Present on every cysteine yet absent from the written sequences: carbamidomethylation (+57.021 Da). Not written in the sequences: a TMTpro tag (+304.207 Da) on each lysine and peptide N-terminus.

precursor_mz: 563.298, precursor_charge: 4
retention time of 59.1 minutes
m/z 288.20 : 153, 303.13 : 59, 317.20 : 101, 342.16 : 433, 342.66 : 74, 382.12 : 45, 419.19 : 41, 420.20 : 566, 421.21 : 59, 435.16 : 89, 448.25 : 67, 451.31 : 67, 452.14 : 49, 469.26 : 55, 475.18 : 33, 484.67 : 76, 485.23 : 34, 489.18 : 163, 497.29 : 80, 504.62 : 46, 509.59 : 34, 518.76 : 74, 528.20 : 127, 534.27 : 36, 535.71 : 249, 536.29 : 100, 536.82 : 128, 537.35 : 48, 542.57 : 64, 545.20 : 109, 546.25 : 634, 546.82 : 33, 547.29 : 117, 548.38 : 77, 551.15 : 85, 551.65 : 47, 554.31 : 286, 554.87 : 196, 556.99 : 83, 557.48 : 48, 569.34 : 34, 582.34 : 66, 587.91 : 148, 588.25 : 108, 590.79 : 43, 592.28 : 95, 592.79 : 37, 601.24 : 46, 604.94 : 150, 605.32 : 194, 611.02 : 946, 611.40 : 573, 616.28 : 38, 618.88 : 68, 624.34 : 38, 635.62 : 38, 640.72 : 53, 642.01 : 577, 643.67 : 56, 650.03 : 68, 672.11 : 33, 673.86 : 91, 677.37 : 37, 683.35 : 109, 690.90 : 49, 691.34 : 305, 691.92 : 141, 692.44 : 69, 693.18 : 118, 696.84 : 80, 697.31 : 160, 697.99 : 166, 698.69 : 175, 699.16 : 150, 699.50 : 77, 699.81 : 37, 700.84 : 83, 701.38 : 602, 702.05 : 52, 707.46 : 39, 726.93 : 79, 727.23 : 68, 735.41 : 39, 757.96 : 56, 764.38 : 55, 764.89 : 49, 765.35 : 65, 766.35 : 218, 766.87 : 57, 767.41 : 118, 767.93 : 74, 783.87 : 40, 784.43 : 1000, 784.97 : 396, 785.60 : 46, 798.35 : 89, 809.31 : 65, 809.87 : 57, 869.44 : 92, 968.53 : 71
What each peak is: 784.43 b12++ | 611.02 y17+++ | 546.25 y5 | 642.01 b9++ | 420.20 b1 | 342.16 y6++ | 691.34 b10++ | 535.71 b7++ | 489.18 y4 | 697.31 y13++ | 528.20 y5-H2O | 683.35 y6 | 588.25 b14+++ | 317.20 b3++ | 592.28 b8++ or y16+++ | 869.44 y8 | 673.86 b16+++ | 798.35 y7 | 435.16 y8++ | 968.53 y9 | 303.13 y3 | 421.21 b1 13C
Putative peptide: DGRPQPDLVVADHGWAGR - 99%
Elemental formula: C92[13C]7H153N29[15N]2O29; Calculated monoisotopic mass: 2249.1626 Da; Cleavages seen: 12 of 17; Source protein: Phosphatase (KY5_2911, A0A291Q8A0); Position in protein: 187-204; Precursor neutral mass: 2249.163 Da

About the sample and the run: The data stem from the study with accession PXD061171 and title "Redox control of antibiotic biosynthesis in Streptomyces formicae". Source species: Streptomyces formicae. Sample details: material: whole-cell biomass; medium: SFM agar; time: 5 days growth. Proteolysis: trypsin. Instrument used: Orbitrap Eclipse. Fragmentation used: CID. Fragments were measured at unit resolution, so match them within 0.5 m/z.